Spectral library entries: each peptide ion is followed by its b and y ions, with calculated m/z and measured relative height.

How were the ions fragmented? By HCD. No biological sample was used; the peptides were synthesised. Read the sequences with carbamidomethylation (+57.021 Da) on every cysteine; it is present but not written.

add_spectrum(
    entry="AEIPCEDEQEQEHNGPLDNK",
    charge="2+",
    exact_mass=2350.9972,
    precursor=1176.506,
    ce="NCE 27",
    mz=np.array([201.0870,261.1557,314.1711,376.1827,586.3195,643.3409,757.3839,815.3240,891.3823,894.4428,1019.9240,1023.4854,1046.4316,1072.4252,1076.4661,1103.4531,1151.5439,1201.4678,1280.5865,1408.6451,1537.6877,1595.6278,1652.7147,1709.6708,1781.7573]),
    h=np.array([8,19,3,4,4,7,6,2,2,5,100,3,2,2,17,2,3,2,4,2,4,3,3,2,2]),
    annotation=["b2","y2","b3","y3","y5","y6","y7","b7","y15²⁺","y8","y17²⁺","y9","b18²⁺","b9","y18²⁺","b19²⁺","y10","b10","y11","y12","y13","b13","y14","b14","y15"]
)

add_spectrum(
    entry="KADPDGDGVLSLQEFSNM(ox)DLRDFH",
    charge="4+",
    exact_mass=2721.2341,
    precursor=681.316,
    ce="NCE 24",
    mz=np.array([156.0768,303.1452,315.1663,428.1958,484.7378,518.8929,528.2538,556.5876,584.7958,585.5983,649.2852,687.3573,713.8065,756.3159,777.8357,834.3777,855.3843,856.3954,877.8938,934.4358,968.4683,1055.5004]),
    h=np.array([76,10,17,11,20,14,24,14,10,10,51,10,64,45,100,36,76,31,82,32,25,12]),
    annotation=["y1","y2","b3","b9²⁺","b10²⁺","y12³⁺","b11²⁺","y13³⁺","b12²⁺","y14³⁺","y10²⁺","y5","y11²⁺","b8","y12²⁺","y13²⁺","b9","b23³⁺","y14²⁺","y15²⁺","b10","b11"]
)

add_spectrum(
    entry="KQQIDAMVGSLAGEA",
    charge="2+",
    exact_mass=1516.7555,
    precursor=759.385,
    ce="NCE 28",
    mz=np.array([219.0975,257.1608,276.1190,347.1561,385.2194,408.2076,457.7419,460.2402,486.2526,498.3035,529.7686,547.2722,586.3106,604.2937,613.3304,621.8292,650.3399,684.3675,703.3621,714.8612,815.4080,834.4026,914.4764,971.4979,1058.5299,1171.6140,1242.6511,1299.6726]),
    h=np.array([19,5,38,48,12,6,42,19,33,25,54,5,26,24,28,27,21,35,23,10,94,6,100,30,81,46,44,16]),
    annotation=["y2","b2","y3","y4","b3","b7²⁺","b8²⁺","y5","b9²⁺","b4","b10²⁺","y6","b11²⁺","y7","b5","b12²⁺","b13²⁺","b6","y8","b14²⁺","b7","y9","b8","b9","b10","b11","b12","b13"]
)

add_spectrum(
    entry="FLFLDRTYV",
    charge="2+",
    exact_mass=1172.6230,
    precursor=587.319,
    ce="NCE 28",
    mz=np.array([118.0863,261.1598,281.1496,408.2282,447.2476,457.2425,513.7845,528.7793,538.2984,653.3253,766.4094,792.4403,893.4880,913.4778,1026.5619,1056.5513]),
    h=np.array([3,33,2,6,1,3,1,1,4,21,33,1,5,100,8,3]),
    annotation=["y1","b2","y2","b3","b7²⁺","y7²⁺","y8²⁺","b8²⁺","y4","y5","y6","b6","b7","y7","y8","b8"]
)

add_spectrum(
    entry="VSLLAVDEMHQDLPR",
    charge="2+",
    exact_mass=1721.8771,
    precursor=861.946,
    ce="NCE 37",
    mz=np.array([175.1190,187.1077,272.1717,300.1918,385.2558,484.3130,500.2827,620.2930,628.3413,712.3536,765.4002,896.4407,1025.4833,1140.5103,1239.5786,1310.6157,1423.6998]),
    h=np.array([43,35,54,10,100,10,17,11,22,8,52,44,56,91,78,83,26]),
    annotation=["y1","b2","y2","b3","y3","b5","y4","y10²⁺","y5","y12²⁺","y6","y7","y8","y9","y10","y11","y12"]
)

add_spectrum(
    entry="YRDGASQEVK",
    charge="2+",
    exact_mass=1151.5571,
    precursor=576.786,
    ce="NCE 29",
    mz=np.array([147.1128,246.1812,454.1989,563.2573,778.3478,833.4000,907.3904,1006.4589]),
    h=np.array([67,43,28,8,31,9,100,63]),
    annotation=["y1","y2","b8²⁺","b5","b7","y8","b8","b9"]
)

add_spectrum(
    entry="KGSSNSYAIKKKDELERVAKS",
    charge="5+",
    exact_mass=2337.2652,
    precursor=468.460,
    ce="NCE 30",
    mz=np.array([106.0499,137.0815,186.1237,234.1448,237.6190,273.1557,280.6794,281.1350,305.1819,345.2007,360.1878,392.2191,401.7427,404.2504,431.5822,434.9174,466.2640,469.9245,474.2307,477.6157,515.3104,523.7775,538.9894,560.3515,561.2627,587.8250,593.3439,622.3546,651.8724,660.3688,689.3795,689.3940,702.3832,715.9199,724.3260,772.4620,795.3632,802.4781,807.9805,889.5121,931.5208,1046.5476,1174.6426]),
    h=np.array([8,6,1,3,1,3,2,3,2,1,10,1,3,1,1,2,8,1,16,19,28,7,100,2,29,10,30,13,17,3,5,5,1,17,3,4,1,2,4,1,2,2,1]),
    annotation=["y1","b3²⁺","b2","y2","b5²⁺","b3","y5²⁺","b6²⁺","y3","y6²⁺","b4","y10³⁺","y7²⁺","y4","b12³⁺","y11³⁺","y8²⁺","b13³⁺","b5","y12³⁺","y13³⁺","y9²⁺","y14³⁺","y5","b6","y10²⁺","y15³⁺","y16³⁺","y11²⁺","y17³⁺","y18³⁺","y6","b19³⁺","y12²⁺","b7","y13²⁺","b8","y7","y14²⁺","y15²⁺","y8","y9","y10"]
)

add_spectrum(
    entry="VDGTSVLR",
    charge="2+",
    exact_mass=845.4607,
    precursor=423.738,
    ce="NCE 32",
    mz=np.array([175.1190,215.1026,272.1241,288.2030,387.2714,460.2038,474.3035,575.3511,632.3726,747.3995]),
    h=np.array([17,21,4,6,6,1,29,8,100,85]),
    annotation=["y1","b2","b3","y2","y3","b5","y4","y5","y6","y7"]
)

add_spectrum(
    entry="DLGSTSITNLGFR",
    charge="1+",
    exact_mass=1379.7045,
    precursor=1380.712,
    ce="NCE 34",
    mz=np.array([175.1190,229.1183,286.1397,322.1874,373.1718,379.2088,474.2195,492.2929,561.2515,606.3358,674.3356,707.3835,775.3832,820.4676,889.4261,907.4996,1002.5102,1008.5472,1095.5793,1152.6007,1265.6848]),
    h=np.array([38,2,3,4,3,10,2,14,6,10,4,8,6,6,4,9,12,3,2,5,100]),
    annotation=["y1","b2","b3","y2","b4","y3","b5","y4","b6","y5","b7","y6","b8","y7","b9","y8","b10","y9","y10","y11","y12"]
)

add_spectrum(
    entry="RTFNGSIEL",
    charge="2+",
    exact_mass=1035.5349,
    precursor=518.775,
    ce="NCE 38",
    mz=np.array([132.1019,258.1561,260.1373,261.1445,288.6481,332.1641,405.2245,519.2674,576.2889,663.3209,776.4050,905.4476]),
    h=np.array([44,3,4,4,2,1,8,10,27,100,34,27]),
    annotation=["y1","b2","b4²⁺","y2","b5²⁺","b6²⁺","b3","b4","b5","b6","b7","b8"]
)